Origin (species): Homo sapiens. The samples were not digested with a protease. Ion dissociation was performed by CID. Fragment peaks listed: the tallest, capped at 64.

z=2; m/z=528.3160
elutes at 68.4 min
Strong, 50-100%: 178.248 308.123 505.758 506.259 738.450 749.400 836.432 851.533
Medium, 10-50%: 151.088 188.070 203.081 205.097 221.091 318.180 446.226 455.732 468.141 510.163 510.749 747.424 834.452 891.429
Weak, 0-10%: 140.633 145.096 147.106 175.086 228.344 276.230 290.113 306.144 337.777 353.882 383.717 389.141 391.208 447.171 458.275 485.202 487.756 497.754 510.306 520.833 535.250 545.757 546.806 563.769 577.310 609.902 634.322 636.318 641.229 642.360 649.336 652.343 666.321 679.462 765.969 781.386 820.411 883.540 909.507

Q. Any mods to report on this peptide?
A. No, none to report.

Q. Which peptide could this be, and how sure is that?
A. {"ATLKNPILW": "99%"}

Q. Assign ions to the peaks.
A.
a2 145.10
y1 205.10
y2 318.18
b5-H2O 510.31
y5 642.36
b7 738.45
b8 851.53
y7 883.54